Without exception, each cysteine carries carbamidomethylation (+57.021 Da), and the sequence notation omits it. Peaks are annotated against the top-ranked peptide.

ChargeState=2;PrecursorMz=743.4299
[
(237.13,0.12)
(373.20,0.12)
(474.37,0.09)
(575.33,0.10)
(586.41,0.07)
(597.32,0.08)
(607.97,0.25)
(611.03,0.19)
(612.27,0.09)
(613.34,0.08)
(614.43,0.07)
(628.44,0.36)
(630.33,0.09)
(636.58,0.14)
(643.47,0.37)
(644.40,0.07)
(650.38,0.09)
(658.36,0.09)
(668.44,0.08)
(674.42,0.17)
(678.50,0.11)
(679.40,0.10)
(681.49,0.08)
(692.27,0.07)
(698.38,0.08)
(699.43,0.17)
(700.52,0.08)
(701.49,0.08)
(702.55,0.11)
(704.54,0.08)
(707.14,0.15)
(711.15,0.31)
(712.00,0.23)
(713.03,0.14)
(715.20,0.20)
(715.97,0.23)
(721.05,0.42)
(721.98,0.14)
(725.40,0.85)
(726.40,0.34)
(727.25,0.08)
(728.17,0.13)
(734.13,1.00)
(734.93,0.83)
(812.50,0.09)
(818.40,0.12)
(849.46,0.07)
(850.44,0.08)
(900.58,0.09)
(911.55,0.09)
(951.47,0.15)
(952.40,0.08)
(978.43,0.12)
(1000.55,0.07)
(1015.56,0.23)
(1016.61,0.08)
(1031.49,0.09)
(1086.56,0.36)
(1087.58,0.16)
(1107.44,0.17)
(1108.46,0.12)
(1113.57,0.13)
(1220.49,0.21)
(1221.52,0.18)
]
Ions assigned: y(3) at 373.20; y(4) at 474.37; y(5) at 575.33; y(6) at 674.42; y(8) at 900.58; y(9) at 1015.56; y(10) at 1086.56; y(11)^2 at 607.97; y(12)^2 at 643.47; b(6) at 586.41; b(7) at 699.43; b(8) at 812.50; b(9) at 911.55; b(11) at 1113.57; b(7)-H2O at 681.49; precursor-H2O^2 at 734.13; b(7)+i at 700.52; y(9)+i at 1016.61; y(10)+i at 1087.58
Peptide call: SIAKADLIVTTPEK - very high, 99%
Modified residues: none | Formula: C66H116N16O22 | Error: +0.2 ppm | Backbone bonds with an ion: 10 of 13 | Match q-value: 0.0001 | Order not shown by the fragments: S1-I2, P12-K14

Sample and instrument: The sample: run type: standard; material: synthetic tryptic peptide pool. Instrument = Orbitrap Fusion ETD; fragmentation = CID. Fragments were measured at unit resolution, so match them within 0.5 m/z. The sample consists of synthetic peptides.